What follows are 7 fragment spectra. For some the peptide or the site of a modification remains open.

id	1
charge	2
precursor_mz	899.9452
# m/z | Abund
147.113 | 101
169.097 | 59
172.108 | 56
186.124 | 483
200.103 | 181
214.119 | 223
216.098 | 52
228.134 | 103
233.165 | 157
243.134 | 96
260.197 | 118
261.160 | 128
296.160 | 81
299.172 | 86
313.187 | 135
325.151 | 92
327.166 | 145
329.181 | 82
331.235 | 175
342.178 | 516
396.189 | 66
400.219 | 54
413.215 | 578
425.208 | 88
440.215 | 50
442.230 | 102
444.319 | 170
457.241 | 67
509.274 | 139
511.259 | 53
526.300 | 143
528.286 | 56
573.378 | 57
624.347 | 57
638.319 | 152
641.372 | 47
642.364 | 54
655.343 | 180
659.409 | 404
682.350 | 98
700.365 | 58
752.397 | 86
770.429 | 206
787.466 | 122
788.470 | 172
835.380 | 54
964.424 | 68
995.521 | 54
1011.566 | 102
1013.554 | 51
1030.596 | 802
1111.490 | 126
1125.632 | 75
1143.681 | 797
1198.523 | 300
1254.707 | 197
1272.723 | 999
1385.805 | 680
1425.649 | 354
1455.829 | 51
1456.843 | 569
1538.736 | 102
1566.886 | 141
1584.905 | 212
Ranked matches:
#1 LFIGGLSFETTDDS[+27.9949]LR | speculative
#2 LFIGGLSFET[+27.9949]TDDSLR | speculative
#3 LFIGGLSFETT[+27.9949]DDSLR | speculative
Neutral mass: 1797.876 Da
Ion assignments for the leading candidate: y7 = 835.380, y8 = 964.424, y9 = 1111.490, y10 = 1198.523, y13 = 1425.649, y14 = 1538.736, b2 = 261.160, a2 = 233.165

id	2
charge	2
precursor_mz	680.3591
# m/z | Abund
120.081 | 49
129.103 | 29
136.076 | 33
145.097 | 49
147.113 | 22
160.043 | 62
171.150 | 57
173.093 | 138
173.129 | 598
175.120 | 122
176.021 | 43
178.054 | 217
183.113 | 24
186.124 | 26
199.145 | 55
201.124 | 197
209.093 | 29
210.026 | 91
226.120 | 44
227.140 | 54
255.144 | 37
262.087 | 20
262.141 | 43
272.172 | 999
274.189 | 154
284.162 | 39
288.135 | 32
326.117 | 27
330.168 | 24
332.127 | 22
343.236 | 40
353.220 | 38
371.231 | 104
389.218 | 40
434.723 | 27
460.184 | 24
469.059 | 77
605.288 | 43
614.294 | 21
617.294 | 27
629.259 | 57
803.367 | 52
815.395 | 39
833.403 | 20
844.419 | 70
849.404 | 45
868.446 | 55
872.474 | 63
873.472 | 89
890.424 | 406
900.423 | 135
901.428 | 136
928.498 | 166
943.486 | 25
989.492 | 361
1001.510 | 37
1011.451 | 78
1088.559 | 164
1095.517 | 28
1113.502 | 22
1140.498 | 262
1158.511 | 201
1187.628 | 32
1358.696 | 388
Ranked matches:
#1 TAVVVGT[+27.9949]VTDDVR | good
Modified residues: formylation on T7
Precursor mass error: -0.4 ppm
Cleavages seen: 9 of 12
Neutral mass: 1358.704 Da
Ion assignments: y1 = 175.120, y2 = 274.189, y3 = 389.218, y5 = 605.288, y7 = 833.403, y8 = 890.424, y9 = 989.492, y10 = 1088.559, y11 = 1187.628, b2 = 173.093, b4 = 371.231, y7-H2O = 815.395, b4-H2O = 353.220, a2 = 145.097, a4 = 343.236, internal T[+27.9949]VT = 330.168

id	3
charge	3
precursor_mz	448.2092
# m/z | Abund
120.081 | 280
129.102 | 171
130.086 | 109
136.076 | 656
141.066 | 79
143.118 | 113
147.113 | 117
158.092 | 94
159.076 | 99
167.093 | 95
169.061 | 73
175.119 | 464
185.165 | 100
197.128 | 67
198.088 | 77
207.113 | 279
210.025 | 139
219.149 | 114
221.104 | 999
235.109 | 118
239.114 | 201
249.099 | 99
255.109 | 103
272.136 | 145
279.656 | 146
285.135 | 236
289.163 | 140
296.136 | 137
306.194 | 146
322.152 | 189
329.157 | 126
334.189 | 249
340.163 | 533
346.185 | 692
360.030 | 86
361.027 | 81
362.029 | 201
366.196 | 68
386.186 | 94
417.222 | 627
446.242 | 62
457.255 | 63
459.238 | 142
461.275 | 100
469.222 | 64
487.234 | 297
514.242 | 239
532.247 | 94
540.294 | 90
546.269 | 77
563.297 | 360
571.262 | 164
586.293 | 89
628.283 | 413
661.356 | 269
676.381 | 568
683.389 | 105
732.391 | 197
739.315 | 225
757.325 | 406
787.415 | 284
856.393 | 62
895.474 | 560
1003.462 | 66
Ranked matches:
#1 TTHFVEGGD[-18.0106]AGNR | good
Modified residues: dehydration on D9
Precursor mass error: -0.3 ppm
Cleavages seen: 10 of 12
Neutral mass: 1341.606 Da
Ion assignments: y1 = 175.119, y2 = 289.163, y3 = 346.185, y4 = 417.222, y5 = 514.242, y6 = 571.262, y7 = 628.283, y8 = 757.325, y9 = 856.393, y10 = 1003.462, b3 = 340.163, b4 = 487.234, y1-NH3 = 158.092, y2-NH3 = 272.136, y3-NH3 = 329.157, y8-H2O = 739.315, b3-H2O = 322.152, b4-H2O = 469.222, a4 = 459.238, internal D[-18.0106]A-CO = 141.066, internal D[-18.0106]A = 169.061, internal TH-H2O = 221.104, internal TH = 239.114, internal HF = 285.135, internal THF = 386.186, Imm-F = 120.081

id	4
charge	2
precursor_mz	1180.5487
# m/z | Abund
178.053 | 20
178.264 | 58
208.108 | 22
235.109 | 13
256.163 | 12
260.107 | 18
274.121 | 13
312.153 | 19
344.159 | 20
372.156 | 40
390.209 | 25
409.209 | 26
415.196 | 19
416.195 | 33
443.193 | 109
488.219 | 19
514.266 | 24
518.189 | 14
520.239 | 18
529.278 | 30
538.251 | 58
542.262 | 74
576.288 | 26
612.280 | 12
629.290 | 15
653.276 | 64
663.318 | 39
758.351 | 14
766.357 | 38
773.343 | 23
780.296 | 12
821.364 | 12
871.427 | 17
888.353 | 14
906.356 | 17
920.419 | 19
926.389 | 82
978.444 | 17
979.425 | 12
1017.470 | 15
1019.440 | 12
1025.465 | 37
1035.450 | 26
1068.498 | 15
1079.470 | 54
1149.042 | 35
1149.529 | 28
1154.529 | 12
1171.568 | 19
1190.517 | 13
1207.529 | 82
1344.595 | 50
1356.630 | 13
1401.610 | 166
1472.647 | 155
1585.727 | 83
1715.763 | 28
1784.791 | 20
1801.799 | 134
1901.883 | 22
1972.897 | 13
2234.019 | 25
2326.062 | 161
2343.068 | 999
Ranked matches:
#1 QPYAVSELAGHQTS[+27.9949]AESWGTGR | tentative
#2 QPYAVSELAGHQT[+27.9949]SAESWGTGR | speculative
Neutral mass: 2359.083 Da
Ion assignments for the leading candidate: y4 = 390.209, y5 = 576.288, y6 = 663.318, y10 = 1079.470, y11 = 1207.529, y12 = 1344.595, y13 = 1401.610, y14 = 1472.647, y15 = 1585.727, y17 = 1801.799, b17 = 1784.791, b2-H2O = 208.108, b3-NH3 = 372.156, b4-NH3 = 443.193, b5-NH3 = 542.262, b6-NH3 = 629.290

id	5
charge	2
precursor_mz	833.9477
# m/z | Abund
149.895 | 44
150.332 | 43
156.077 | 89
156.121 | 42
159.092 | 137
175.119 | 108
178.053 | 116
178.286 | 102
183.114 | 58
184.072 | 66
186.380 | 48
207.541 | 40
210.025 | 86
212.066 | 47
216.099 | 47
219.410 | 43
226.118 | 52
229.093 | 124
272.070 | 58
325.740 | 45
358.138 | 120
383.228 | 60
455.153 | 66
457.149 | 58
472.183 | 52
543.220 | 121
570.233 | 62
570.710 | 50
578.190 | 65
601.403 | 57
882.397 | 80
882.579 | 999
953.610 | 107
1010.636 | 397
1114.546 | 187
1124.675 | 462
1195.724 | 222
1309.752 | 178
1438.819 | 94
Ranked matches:
#1 [+57.0215]-GNENANGAPAITLLVR | fair
Neutral mass: 1665.881 Da
Ion assignments: y1 = 175.119, y5 = 601.403, y8 = 882.579, y9 = 953.610, y10 = 1010.636, y11 = 1124.675, y12 = 1195.724, y13 = 1309.752, y14 = 1438.819, b2 = 229.093, b3 = 358.138, b4 = 472.183, b5 = 543.220, b2-NH3 = 212.066, b4-NH3 = 455.153, internal GAP = 226.118, internal PAIT = 383.228

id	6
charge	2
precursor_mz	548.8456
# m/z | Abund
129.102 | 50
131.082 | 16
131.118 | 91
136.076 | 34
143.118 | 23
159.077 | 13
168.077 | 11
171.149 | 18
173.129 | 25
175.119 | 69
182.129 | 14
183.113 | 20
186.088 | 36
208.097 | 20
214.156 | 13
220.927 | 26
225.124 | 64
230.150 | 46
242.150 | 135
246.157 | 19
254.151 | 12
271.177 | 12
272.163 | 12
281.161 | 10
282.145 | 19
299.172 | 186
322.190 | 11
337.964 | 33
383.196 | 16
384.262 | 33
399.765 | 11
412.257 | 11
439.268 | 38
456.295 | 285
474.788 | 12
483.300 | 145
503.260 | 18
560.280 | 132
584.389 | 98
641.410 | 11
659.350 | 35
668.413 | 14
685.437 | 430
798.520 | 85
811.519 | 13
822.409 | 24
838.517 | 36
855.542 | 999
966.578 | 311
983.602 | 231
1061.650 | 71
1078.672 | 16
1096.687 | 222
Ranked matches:
#1 IQGITKPAIR | firm
Modified residues: none
Precursor mass error: +0.2 ppm
Cleavages seen: 7 of 9
Neutral mass: 1095.677 Da
Ion assignments: y1 = 175.119, y4 = 456.295, y5 = 584.389, y6 = 685.437, y7 = 798.520, y7^2 = 399.765, y8 = 855.542, y9 = 983.602, b2 = 242.150, b3 = 299.172, b4 = 412.257, y4-NH3 = 439.268, y6-NH3 = 668.413, y8-NH3 = 838.517, y9-NH3 = 966.578, y9-H2O^2 = 483.300, b2-NH3 = 225.124, b3-H2O = 281.161, b3-NH3 = 282.145, a2 = 214.156, a3 = 271.177, a4 = 384.262, precursor = 1096.687, internal QG = 186.088, internal TK = 230.150, internal GIT-H2O = 254.151, internal GIT = 272.163

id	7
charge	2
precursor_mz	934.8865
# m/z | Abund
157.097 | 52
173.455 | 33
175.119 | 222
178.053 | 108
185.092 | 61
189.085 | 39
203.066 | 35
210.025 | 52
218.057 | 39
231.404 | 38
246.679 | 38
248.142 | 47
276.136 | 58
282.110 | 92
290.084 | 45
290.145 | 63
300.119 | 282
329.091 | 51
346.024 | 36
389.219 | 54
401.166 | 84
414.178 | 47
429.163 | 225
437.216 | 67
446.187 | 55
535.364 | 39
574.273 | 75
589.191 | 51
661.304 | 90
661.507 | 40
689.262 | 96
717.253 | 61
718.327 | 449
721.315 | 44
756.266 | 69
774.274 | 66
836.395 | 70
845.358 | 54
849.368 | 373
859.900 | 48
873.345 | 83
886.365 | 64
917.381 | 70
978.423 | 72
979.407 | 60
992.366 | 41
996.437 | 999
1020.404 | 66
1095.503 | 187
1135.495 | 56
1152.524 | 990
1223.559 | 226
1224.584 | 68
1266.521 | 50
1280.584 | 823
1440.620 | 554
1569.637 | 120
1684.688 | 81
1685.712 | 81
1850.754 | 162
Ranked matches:
#1 PSDEC[+57.0215]GAGVFMGSHFDR | firm
Modified residues: carbamidomethylation on C5
Precursor mass error: -1.8 ppm
Cleavages seen: 16 of 16
Neutral mass: 1867.758 Da
Ion assignments: y1 = 175.119, y2 = 290.145, y3 = 437.216, y4 = 574.273, y5 = 661.304, y6 = 718.327, y7 = 849.368, y8 = 996.437, y9 = 1095.503, y10 = 1152.524, y11 = 1223.559, y12 = 1280.584, y13 = 1440.620, y14 = 1569.637, y15 = 1684.688, y16^2 = 886.365, b2 = 185.092, b3 = 300.119, b4 = 429.163, b5 = 589.191, b7 = 717.253, b8 = 774.274, b9 = 873.345, b10 = 1020.404, y8-H2O = 978.423, y8-NH3 = 979.407, y10-NH3 = 1135.495, b3-H2O = 282.110, b8-H2O = 756.266, a2 = 157.097, a4 = 401.166, internal SD = 203.066

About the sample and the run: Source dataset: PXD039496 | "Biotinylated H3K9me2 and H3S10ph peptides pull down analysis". Species: Mus musculus. Mouse spermatogonial stem cells were differentiated in vitro for 48 h by co-culture with testicular somatic cells, and lysates were used for pull-down with biotinylated histone H3 peptides. Unmodified H3, H3K9me2 and H3S10ph peptide baits (three replicates each) were compared to identify modification-specific binding proteins. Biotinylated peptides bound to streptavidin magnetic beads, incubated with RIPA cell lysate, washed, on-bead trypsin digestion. The protease used was trypsin. Spectra from Orbitrap Fusion Lumos. Peaks come from MaxQuant's processed lists, in which most multiply charged fragments are given as 1+.